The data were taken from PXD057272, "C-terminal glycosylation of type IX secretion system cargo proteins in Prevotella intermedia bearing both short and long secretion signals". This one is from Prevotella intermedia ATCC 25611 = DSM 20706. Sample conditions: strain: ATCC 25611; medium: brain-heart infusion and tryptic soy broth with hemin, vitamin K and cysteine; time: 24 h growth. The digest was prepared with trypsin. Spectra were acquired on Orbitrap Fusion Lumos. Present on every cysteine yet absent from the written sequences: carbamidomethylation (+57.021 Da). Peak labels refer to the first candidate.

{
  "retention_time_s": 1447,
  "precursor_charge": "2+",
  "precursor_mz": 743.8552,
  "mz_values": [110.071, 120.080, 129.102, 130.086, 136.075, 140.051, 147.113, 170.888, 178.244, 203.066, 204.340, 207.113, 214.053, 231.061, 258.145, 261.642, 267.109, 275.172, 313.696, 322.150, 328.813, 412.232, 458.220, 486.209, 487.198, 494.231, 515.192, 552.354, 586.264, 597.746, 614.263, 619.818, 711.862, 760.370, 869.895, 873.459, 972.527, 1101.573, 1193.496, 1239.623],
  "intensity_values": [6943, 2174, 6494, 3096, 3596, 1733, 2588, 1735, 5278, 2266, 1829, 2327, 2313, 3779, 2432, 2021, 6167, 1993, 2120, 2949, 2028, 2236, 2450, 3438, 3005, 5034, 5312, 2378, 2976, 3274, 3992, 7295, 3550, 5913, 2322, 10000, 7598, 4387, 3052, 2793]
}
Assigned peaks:
| m/z | ion |
|---|---|
| 873.46 | y8 |
| 972.53 | y9 |
| 619.82 | y11^2 |
| 110.07 | imm H |
| 129.10 | y1-18 |
| 267.11 | int. HE |
| 760.37 | y7 |
| 515.19 | b4 |
| 1101.57 | y10 |
| 614.26 | b5 |
| 711.86 | precursor-64^2 |
| 130.09 | y1-17 |
| 487.20 | a4 |
| 586.26 | a5 |
| 322.15 | b3-64 |
| 147.11 | y1 |
| 258.15 | y2-17 |
| 412.23 | y3 |
| 120.08 | imm F |
| 275.17 | y2 |
Proposed sequence: TM[Oxidation]HEVIGGFSHQK
Conf.: 99%
Mods: oxidation on M2 | Elemental formula: C64H99N19O20S | Calculated monoisotopic mass: 1485.7034 Da | Precursor mass error: -5.1 ppm | Precursor neutral mass: 1485.696 Da | Specificity: one end was not made by the enzyme | Order not fixed by the main ion series: T1-M2, G7-S10